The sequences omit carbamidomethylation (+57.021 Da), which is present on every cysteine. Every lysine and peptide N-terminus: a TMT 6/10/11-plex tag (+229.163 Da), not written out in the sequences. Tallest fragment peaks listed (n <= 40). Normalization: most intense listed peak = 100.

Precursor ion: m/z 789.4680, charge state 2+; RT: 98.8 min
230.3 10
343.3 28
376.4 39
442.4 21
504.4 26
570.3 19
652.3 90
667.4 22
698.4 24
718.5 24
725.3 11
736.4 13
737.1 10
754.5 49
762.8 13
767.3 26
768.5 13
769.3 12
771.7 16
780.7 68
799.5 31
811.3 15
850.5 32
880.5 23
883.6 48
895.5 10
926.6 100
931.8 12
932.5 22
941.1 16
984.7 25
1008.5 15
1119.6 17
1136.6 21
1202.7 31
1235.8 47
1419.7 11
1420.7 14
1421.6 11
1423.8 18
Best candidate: IVQQLDFEK 0.99
PTMs: only the fixed ones
Formula: C67[13C]8H122N14[15N]2O20
Theoretical neutral mass: 1576.9230 Da
Error: -1.0 ppm
Explained intensity: 56%
Cleavages seen: 7 of 8
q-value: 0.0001
Organism: Mus musculus
Observed mass: 1576.921 Da
Fragment matches: b1 (343.3), y1 (376.4), b2 (442.4), b3 (570.3), y3 (652.3), b4 (698.4), y4 (767.3), precursor-18(2+) (780.7), b5 (811.3), y5 (880.5), b6 (926.6), y6 (1008.5), y7-17 (1119.6), y7 (1136.6), b8 (1202.7), y8 (1235.8)

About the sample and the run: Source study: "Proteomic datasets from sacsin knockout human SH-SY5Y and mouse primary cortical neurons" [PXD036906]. The biological material was derived from Mus musculus. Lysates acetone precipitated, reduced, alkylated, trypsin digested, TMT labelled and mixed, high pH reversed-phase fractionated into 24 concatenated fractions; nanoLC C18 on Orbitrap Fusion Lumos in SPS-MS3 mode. Protease for the digest: trypsin. Ion dissociation was performed by CID. Fragment m/z values are accurate only to about 0.5.